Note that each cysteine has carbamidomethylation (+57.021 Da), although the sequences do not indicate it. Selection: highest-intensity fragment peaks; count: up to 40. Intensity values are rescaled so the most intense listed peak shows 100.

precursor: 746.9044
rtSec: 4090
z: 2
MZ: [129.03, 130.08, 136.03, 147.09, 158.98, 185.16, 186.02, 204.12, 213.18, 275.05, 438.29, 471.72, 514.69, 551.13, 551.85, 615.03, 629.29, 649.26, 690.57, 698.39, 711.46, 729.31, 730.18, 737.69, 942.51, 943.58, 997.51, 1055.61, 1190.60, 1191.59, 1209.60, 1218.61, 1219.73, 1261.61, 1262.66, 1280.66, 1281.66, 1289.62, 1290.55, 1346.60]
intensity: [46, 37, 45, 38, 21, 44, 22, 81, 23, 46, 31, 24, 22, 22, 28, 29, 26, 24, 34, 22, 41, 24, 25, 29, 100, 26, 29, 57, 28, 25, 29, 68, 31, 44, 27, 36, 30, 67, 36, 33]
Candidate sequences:
1) IVESLREDIYAGK [99%]
Intensity explained: 70%
Backbone bonds with an ion: 8 of 12
Taxon: Solanum lycopersicum
Order not shown by the fragments: E3-R6, E7-D8
Annotated peaks: b8 (942.51) | y2 (204.12) | b10 (1218.61) | b11 (1289.62) | b9 (1055.61) | y3 (275.05) | y1-H2O (129.03) | Y immonium (136.03) | a2 (185.16) | y1 (147.09) | y11 (1280.66) | b11 isotope (1290.55) | y12++ (690.57) | b12 (1346.60) | y4 (438.29) | b10 isotope (1219.73) | y11 isotope (1281.66) | p-H2O++ (737.69) | a10 (1190.60) | b8 isotope (943.58) | b8++ (471.72) | y6-NH3 (649.26) | b2 (213.18) | b6 (698.39) | y5 (551.13)

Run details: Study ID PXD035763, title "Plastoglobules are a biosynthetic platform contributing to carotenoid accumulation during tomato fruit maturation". Biological source: Solanum lycopersicum. Sample details: strain: Micro-Tom; material: fruit plastoglobules. Digestion of the proteins employed trypsin. Data were collected on Orbitrap Exploris 480. MS2 resolution: low (0.5 m/z tolerance).